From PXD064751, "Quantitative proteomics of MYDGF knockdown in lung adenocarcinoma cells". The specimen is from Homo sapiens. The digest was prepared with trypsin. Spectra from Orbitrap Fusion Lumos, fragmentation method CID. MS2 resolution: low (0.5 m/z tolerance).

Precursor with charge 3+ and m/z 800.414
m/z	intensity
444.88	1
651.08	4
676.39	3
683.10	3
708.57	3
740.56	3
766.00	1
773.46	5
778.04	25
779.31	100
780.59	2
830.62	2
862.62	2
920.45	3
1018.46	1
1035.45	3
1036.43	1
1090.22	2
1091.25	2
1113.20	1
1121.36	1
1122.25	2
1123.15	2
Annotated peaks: 740.56 -> y10^2, 1035.45 -> b7, 920.45 -> b6, 676.39 -> b4, 862.62 -> y12^2, 1036.43 -> b7+i
Possible peptides:
1. (+229.16)-AFLDEDDM(+15.99)SLEEIK(+229.16)NR: 0.90
Mods: a TMT 6/10/11-plex tag on the N-terminus, oxidation on M8 and a TMT 6/10/11-plex tag on K14
Calculated mass: 2398.2092 Da
Protein match: Ankyrin repeat and LEM domain-containing protein 2 (ANKLE2, Q86XL3)
Organism: Homo sapiens